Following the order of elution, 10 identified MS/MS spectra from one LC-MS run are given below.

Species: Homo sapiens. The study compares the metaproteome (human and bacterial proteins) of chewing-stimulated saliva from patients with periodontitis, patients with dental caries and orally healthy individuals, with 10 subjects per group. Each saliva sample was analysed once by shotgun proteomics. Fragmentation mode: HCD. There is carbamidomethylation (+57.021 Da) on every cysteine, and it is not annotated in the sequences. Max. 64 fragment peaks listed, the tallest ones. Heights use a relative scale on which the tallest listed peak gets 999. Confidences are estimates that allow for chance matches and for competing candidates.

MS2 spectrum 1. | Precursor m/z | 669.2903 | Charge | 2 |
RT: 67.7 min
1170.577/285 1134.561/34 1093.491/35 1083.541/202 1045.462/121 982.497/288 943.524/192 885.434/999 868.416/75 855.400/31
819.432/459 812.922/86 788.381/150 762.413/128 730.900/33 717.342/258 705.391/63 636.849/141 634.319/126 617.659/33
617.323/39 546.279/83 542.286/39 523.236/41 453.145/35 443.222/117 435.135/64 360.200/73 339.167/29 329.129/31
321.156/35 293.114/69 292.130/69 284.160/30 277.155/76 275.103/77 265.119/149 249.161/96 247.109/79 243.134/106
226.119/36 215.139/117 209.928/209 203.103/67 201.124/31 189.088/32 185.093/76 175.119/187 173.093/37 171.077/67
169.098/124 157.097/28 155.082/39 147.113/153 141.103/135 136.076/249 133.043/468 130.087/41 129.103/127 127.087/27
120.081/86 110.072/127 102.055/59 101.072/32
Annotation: 175.119: y1 +R | 360.200: y3 +AN | 546.279: y4 +W | 717.342: y6 +GN | 788.381: y7 +A | 885.434: y8 +P | 443.222: y8++ | 1045.462: y9 +C | 523.236: y9++ | 293.114: b2 +Q(deam)Y | 453.145: b3 +C | 868.416: y8-NH3 | 275.103: b2-H2O | 435.135: b3-H2O | 102.055: a1 | 265.119: a2 | 226.119: int. PAG | 329.129: int. CPA | 133.043: immonium C(cam) | 136.076: immonium Y
Rank 1: Q(deam)YCPAGNWANR, probability 0.99
Mass error: +3.1 ppm

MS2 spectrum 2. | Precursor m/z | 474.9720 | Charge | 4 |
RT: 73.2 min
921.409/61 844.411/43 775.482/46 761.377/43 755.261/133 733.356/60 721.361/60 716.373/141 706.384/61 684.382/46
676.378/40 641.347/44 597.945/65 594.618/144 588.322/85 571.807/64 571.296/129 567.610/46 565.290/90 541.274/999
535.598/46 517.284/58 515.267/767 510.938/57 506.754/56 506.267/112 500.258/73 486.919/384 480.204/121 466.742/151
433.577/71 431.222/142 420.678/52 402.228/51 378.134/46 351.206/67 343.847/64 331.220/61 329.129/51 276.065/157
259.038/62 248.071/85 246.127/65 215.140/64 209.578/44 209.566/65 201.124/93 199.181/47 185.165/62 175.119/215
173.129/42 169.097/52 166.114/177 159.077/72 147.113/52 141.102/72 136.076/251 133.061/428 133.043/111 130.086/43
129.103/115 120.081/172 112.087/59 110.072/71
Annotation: 175.119: y1 +R | 331.220: y2 +R | 166.114: y2++ | 517.284: y4 +GE | 588.322: y5 +A | 351.206: y6++ +I | 431.222: y7++ +C | 466.742: y8++ +A | 515.267: y9++ +P | 343.847: y9+++ | 571.807: y10++ +I | 433.577: y11+++ +R | 486.919: y12+++ +C | 541.274: y13+++ +Y | 594.618: y14+++ +C | 276.065: b2 +DC | 755.261: b5 +YCR | 378.134: b5++ | 500.258: y4-NH3 | 571.296: y5-NH3 | 684.382: y6-NH3 | 844.411: y7-NH3 | 506.754: y9-NH3++ | 641.347: y11-NH3++ | 721.361: y12-NH3++ | 248.071: a2 | 141.102: int. PA-CO | 169.097: int. PA | 329.129: int. PAC | 480.204: int. YCR | 112.087: immonium R-NH3 | 133.043: immonium C(cam) | 136.076: immonium Y
Rank 1: DCYCRIPACIAGERR, probability 0.99
Mass error: +1.9 ppm

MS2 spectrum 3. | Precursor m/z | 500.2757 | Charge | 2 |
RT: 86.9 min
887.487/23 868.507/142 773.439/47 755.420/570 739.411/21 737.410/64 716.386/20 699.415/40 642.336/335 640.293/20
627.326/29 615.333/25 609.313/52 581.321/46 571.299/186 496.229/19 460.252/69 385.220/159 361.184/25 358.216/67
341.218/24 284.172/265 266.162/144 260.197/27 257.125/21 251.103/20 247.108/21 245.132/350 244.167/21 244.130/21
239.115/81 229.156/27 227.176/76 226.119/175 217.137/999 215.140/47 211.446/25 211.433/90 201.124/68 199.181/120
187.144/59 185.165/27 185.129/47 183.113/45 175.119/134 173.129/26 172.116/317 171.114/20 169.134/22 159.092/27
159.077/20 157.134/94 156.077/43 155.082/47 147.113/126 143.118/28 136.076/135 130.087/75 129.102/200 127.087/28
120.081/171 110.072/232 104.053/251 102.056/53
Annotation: 147.113: y1 +K | 284.172: y2 +H | 385.220: y3 +T | 571.299: y4 +W | 642.336: y5 +A | 755.420: y6 +L | 868.507: y7 +L | 245.132: b2 +ML | 358.216: b3 +L | 615.333: b5 +AW | 716.386: b6 +T | 129.102: y1-H2O | 130.087: y1-NH3 | 266.162: y2-H2O | 737.410: y6-H2O | 217.137: a2 | 157.134: int. LA-CO | 185.129: int. LA | 199.181: int. LL-CO | 227.176: int. LL | 239.115: int. TH | 496.229: int. AWTH | 104.053: immonium M | 110.072: immonium H | 159.092: immonium W
Rank 1: MLLAWTHK, probability 0.99
Mass error: -0.3 ppm

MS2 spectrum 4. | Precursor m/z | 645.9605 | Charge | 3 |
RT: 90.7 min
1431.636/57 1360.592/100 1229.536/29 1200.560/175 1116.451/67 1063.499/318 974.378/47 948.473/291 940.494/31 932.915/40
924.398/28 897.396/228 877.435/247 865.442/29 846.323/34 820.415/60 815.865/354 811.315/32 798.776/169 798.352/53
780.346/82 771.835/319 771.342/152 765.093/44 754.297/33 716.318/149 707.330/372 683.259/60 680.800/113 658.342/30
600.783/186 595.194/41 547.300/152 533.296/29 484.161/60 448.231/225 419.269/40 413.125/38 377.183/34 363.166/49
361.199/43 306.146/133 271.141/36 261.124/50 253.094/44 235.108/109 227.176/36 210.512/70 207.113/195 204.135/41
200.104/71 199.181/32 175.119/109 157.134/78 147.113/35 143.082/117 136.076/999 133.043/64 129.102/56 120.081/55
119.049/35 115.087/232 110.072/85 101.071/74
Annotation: 175.119: y1 +R | 361.199: y2 +W | 448.231: y3 +S | 547.300: y4 +V | 707.330: y5 +C | 820.415: y6 +L | 877.435: y7 +G | 948.473: y8 +A | 1063.499: y9 +D | 1200.560: y10 +H | 600.783: y10++ | 1360.592: y11 +C | 680.800: y11++ | 1431.636: y12 +A | 716.318: y12++ | 780.346: y13++ +Q | 815.865: y14++ +A | 897.396: y15++ +Y | 932.915: y16++ +A | 143.082: b2 +AA | 306.146: b3 +Y | 377.183: b4 +A | 1116.451: b11 | 1229.536: b12 +L | 771.342: y13-H2O++ | 771.835: y13-NH3++ | 924.398: y16-NH3++ | 115.087: a2 | 200.104: int. AQ | 207.113: int. AY-CO | 235.108: int. AY | 253.094: int. HD | 271.141: int. AQA | 363.166: int. YAQ | 413.125: int. CHD | 484.161: int. ACHD | 101.071: immonium Q | 110.072: immonium H | 133.043: immonium C(cam) | 136.076: immonium Y
Rank 1: AAYAQACHDAGLCVSWR, probability 0.99
Mass error: +4.2 ppm

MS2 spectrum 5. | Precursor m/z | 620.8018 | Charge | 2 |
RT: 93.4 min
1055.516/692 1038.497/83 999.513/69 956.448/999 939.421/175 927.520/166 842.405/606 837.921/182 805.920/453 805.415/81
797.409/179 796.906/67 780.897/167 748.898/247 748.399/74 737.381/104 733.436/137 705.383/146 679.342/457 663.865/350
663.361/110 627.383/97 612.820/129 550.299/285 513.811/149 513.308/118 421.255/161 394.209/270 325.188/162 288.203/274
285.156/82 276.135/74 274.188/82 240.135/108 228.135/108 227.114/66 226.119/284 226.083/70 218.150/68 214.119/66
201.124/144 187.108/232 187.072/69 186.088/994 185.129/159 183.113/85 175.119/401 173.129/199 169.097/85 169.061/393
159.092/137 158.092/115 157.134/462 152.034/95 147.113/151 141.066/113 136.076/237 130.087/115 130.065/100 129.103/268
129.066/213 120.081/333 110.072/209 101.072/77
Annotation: 175.119: y1 +R | 274.188: y2 +V | 421.255: y3 +F | 550.299: y4 +E | 679.342: y5 +E | 842.405: y6 +Y | 956.448: y7 +N | 1055.516: y8 +V | 186.088: b2 +GQ | 285.156: b3 +V | 939.421: y7-NH3 | 1038.497: y8-NH3 | 169.061: b2-NH3 | 158.092: a2 | 214.119: int. VN | 228.135: int. QV | 101.072: immonium Q | 120.081: immonium F | 136.076: immonium Y
Rank 1: GQVNYEEFVR, probability 0.99
Mass error: +0.5 ppm

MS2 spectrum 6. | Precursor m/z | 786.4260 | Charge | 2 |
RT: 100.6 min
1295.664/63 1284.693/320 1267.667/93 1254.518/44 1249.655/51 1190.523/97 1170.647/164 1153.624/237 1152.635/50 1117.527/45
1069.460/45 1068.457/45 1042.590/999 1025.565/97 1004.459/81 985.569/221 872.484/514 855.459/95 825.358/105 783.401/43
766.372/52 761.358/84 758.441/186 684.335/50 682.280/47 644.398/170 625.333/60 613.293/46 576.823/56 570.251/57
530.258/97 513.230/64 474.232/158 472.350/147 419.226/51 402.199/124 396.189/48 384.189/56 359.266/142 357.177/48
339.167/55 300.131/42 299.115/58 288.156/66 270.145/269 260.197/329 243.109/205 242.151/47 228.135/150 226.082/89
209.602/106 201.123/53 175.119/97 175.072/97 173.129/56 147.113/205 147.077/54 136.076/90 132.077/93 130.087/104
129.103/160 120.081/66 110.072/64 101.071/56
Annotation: 147.113: y1 +K | 260.197: y2 +L | 359.266: y3 +V | 472.350: y4 +L | 644.398: y6 +GD | 758.441: y7 +N | 872.484: y8 +N | 985.569: y9 +L | 1042.590: y10 +G | 1170.647: y11 +Q | 1284.693: y12 +N | 175.072: b2 +SS | 288.156: b3 +I | 402.199: b4 +N | 530.258: b5 +Q | 129.103: y1-H2O | 130.087: y1-NH3 | 855.459: y8-NH3 | 1025.565: y10-NH3 | 1152.635: y11-H2O | 1153.624: y11-NH3 | 576.823: y11-H2O++ | 1267.667: y12-NH3 | 270.145: b3-H2O | 384.189: b4-H2O | 513.230: b5-NH3 | 570.251: b6-NH3 | 147.077: a2 | 173.129: int. SI-CO | 201.123: int. SI | 228.135: int. IN | 243.109: int. NQ | 300.131: int. NQG | 101.071: immonium Q
Rank 1: SSINQGLNNGDLVLK, probability 0.99
Mass error: +3.8 ppm

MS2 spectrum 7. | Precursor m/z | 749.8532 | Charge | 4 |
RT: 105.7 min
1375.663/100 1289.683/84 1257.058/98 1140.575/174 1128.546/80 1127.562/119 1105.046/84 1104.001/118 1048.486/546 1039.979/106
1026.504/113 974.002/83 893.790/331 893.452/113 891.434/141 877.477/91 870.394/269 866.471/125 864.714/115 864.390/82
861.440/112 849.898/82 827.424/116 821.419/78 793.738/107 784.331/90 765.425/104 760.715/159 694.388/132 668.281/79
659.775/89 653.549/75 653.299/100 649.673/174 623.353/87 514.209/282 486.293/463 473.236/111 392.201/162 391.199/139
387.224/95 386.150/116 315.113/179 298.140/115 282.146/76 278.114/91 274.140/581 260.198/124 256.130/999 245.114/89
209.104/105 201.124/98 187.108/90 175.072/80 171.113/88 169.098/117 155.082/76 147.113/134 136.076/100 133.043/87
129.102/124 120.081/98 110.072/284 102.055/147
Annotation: 147.113: y1 +K | 260.198: y2 +L | 486.293: y4 +PE | 623.353: y5 +H | 694.388: y6 +A | 765.425: y7 +A | 866.471: y8 +T | 1026.504: y9 +C | 1127.562: y10 +T | 1375.663: y12 +TF | 849.898: y15++ +HGE | 1048.486: y18++ +PWN | 870.394: y23+++ | 175.072: b2 +SS | 274.140: b3 +V | 387.224: b4 +L | 129.102: y1-H2O | 1039.979: y18-NH3++ | 1104.001: y19-NH3++ | 256.130: b3-H2O | 155.082: int. PG | 169.098: int. SV-H2O | 187.108: int. SV | 209.104: int. AH | 315.113: int. PGC | 386.150: int. PGCA | 514.209: int. PGCAQ | 102.055: immonium E | 110.072: immonium H | 120.081: immonium F | 133.043: immonium C(cam)
Rank 1: SSVLPGCAQPWNHGETFTCTAAHPELK via the M+1 peak, probability 0.90

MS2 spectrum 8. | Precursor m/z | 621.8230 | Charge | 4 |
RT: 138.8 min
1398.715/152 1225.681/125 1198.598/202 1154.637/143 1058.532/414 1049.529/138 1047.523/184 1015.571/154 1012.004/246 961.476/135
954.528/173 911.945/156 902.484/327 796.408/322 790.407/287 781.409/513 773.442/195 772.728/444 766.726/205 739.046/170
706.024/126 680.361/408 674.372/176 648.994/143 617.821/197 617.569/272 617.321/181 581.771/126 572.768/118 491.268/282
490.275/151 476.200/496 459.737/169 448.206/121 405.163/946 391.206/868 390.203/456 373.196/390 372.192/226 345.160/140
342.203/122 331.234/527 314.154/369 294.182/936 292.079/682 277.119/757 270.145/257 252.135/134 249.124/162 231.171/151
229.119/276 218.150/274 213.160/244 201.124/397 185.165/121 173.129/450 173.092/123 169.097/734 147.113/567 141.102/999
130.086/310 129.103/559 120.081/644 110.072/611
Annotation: 147.113: y1 +K | 294.182: y2 +F | 680.361: y6 | 781.409: y7 +T | 391.206: y7++ | 459.737: y8++ +H | 581.771: y10++ +ED | 1058.532: y18++ | 706.024: y18+++ | 739.046: y19+++ +V | 772.728: y20+++ +T | 796.408: y21+++ +A | 169.097: b2 +PA | 270.145: b3 +T | 491.268: b9++ | 129.103: y1-H2O | 130.086: y1-NH3 | 572.768: y10-H2O++ | 1049.529: y18-H2O++ | 252.135: b3-H2O | 141.102: a2 | 617.321: prec-H2O++++ | 617.569: prec-NH3++++ | 173.092: int. AT | 173.129: int. TV-CO | 185.165: int. VL-CO | 201.124: int. TV | 213.160: int. VL | 229.119: int. EV | 249.124: int. EF-CO | 277.119: int. EF | 342.203: int. EVL | 110.072: immonium H | 120.081: immonium F | 617.821: prec-NH3++++ isotope
Rank 1: PATVDEVLRLLDEDHTGTVEFK, probability 0.99
Mass error: +3.4 ppm

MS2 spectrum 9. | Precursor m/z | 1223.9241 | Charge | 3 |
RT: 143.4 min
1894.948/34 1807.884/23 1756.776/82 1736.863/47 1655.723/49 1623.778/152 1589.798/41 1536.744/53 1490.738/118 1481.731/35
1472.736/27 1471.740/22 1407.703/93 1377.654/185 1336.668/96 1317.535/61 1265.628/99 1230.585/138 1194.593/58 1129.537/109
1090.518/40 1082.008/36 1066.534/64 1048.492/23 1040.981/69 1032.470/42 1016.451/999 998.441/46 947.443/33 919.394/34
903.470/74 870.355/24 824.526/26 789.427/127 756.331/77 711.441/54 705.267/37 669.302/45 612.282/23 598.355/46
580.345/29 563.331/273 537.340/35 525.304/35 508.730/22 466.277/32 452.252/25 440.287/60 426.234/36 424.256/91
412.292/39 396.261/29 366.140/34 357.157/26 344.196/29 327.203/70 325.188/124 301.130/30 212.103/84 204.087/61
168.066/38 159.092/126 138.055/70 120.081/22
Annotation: 452.252: y4 | 612.282: y5 +C | 669.302: y6 +G | 756.331: y7 +S | 919.394: y8 +Y | 1016.451: y9 +P | 508.730: y9++ | 1129.537: y10 +I | 1230.585: y11 +T | 1377.654: y12 +F | 1490.738: y13 +I | 1589.798: y14 +V | 1317.535: b10 | 1655.723: b13 +PQI | 1756.776: b14 +T | 1040.981: b17++ +PNL | 1090.518: b18++ +V | 998.441: y9-H2O | 1472.736: y13-H2O | 357.157: b3-H2O | 1032.470: b17-NH3++ | 1082.008: b18-NH3++ | 212.103: int. PN | 301.130: int. WN | 325.188: int. PNL | 327.203: int. NLV | 424.256: int. PNLV | 426.234: int. ITPN | 440.287: int. NLVI | 537.340: int. PNLVI | 120.081: immonium F | 159.092: immonium W
Rank 1: STWNGYYECRPQITPNLVIFTIPYSGCGTFK, probability 0.90
Mass error: +2.0 ppm

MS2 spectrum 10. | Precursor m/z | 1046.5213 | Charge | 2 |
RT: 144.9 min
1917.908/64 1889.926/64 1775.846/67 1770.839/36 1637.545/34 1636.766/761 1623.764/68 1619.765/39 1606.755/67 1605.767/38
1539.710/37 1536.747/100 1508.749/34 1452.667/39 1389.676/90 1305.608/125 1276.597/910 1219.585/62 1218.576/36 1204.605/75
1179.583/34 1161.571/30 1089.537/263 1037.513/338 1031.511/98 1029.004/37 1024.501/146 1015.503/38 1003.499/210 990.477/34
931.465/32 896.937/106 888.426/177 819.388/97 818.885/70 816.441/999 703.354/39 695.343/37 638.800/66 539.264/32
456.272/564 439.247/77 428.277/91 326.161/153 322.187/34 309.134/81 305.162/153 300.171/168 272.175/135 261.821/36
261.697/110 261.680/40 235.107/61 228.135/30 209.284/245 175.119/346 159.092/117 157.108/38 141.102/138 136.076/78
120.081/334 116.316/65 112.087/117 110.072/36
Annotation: 175.119: y1 +R | 322.187: y2 +F | 703.354: y5 +FSF | 816.441: y6 +L | 931.465: y7 +D | 1089.537: y9 +GT | 1218.576: y10 +E | 1305.608: y11 +S | 1452.667: y12 +F | 1539.710: y13 +S | 1636.766: y14 +P | 818.885: y14++ | 896.937: y15++ +R | 300.171: b2 +IW | 456.272: b3 +R | 1003.499: b8 | 1161.571: b10 +GT | 1276.597: b11 +D | 638.800: b11++ | 1389.676: b12 +L | 695.343: b12++ | 1536.747: b13 +F | 1623.764: b14 +S | 1770.839: b15 +F | 1917.908: b16 +F | 157.108: y1-H2O | 305.162: y2-NH3 | 539.264: y4-NH3 | 1775.846: y15-NH3 | 888.426: y15-NH3++ | 439.247: b3-NH3 | 1605.767: b14-H2O | 1606.755: b14-NH3 | 272.175: a2 | 428.277: a3 | 1508.749: a13 | 1889.926: a16 | 1037.513: prec-H2O++ | 235.107: int. SF | 112.087: immonium R-NH3 | 120.081: immonium F | 159.092: immonium W | 819.388: y14++ isotope
Rank 1: IWRPSFSEGTDLFSFFR, probability 0.99
Mass error: +3.2 ppm